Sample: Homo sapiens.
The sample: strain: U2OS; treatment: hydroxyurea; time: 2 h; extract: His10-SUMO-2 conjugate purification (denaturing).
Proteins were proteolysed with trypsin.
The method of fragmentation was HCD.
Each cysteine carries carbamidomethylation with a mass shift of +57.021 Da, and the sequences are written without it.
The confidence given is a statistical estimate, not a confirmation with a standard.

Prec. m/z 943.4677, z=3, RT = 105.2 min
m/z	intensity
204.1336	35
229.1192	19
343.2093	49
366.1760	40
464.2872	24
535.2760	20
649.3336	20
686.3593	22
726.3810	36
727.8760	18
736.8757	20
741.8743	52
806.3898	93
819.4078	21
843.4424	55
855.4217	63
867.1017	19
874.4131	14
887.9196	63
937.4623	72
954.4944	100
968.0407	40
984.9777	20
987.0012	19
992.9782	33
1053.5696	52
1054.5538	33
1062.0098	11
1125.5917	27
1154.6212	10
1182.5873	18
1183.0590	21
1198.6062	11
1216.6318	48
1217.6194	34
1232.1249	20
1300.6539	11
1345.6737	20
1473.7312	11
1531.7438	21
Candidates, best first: {"VEHINLHPELDGQEYVVEFDFLGK at M+1": "90%"}
Backbone bonds with an ion: 14 of 23
Stretches of unproven order: V1-E2, I4-H7, P8-E9, L10-D11, F19-D20, F21-L22, G23-K24
Assigned peaks:
204.1336	y2
464.2872	y4
726.3810	y6
855.4217	y7
954.4944	y8
1053.5696	y9
1216.6318	y10
1345.6737	y11
1473.7312	y12
992.9782	y17^2
867.1017	y22^3
229.1192	b2
366.1760	b3
843.4424	b7
535.2760	b9^2
649.3336	b11^2
741.8743	b13^2
806.3898	b14^2
887.9196	b15^2
937.4623	b16^2
987.0012	b17^2
1198.6062	y10-H2O